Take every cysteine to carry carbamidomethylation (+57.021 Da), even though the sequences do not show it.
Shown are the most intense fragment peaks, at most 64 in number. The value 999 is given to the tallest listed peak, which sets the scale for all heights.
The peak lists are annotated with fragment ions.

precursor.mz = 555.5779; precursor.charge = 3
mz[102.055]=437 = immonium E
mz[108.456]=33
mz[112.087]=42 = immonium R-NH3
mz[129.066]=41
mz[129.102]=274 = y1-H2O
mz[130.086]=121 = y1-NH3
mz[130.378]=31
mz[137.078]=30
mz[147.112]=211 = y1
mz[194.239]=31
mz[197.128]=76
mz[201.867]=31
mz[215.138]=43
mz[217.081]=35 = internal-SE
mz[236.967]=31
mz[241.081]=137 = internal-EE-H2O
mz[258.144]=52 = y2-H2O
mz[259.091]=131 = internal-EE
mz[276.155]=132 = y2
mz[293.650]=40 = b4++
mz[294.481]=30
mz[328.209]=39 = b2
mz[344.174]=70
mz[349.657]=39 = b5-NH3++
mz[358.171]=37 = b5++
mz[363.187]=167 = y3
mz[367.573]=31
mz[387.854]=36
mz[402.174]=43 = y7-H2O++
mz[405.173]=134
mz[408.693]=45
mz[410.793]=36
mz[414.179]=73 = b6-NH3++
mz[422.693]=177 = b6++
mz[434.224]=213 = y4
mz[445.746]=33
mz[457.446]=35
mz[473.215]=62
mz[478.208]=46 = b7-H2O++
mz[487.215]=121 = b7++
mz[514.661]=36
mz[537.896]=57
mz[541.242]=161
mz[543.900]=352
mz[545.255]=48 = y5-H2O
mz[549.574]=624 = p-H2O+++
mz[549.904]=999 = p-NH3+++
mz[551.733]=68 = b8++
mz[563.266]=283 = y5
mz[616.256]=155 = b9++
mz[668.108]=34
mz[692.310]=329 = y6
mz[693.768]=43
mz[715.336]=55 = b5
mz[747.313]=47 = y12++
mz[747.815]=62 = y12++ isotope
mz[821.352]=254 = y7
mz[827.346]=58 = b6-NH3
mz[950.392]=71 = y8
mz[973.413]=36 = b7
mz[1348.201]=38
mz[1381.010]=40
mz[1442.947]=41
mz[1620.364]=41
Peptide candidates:
- (+43.01)-KREEEEEEEASEK, 99%
Modifications: carbamylation on the N-terminus
Molecular formula: C65H105N19O32
Calculated monoisotopic mass: 1663.7173 Da
Precursor mass error: -3.3 ppm
Backbone bonds with an ion: 11 of 12
Protein: Pre-mRNA-splicing factor ATP-dependent RNA helicase DHX16 (DHX16, O60231)
Order not fixed by the main ion series: none

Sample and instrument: Sample organism: Homo sapiens. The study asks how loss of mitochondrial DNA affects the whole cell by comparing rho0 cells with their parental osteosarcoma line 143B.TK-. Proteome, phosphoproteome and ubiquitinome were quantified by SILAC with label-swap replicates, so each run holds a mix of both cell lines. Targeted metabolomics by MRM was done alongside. Sample details: material: cells; strain: 143B.TK- and its rho0 derivative (mixed); method: SILAC labelling, Q Exactive; silac mix: rho0 cells versus parental 143B.TK- cells; fraction: pH 4. The peptides come from proteins digested with trypsin. Fragmentation method: HCD.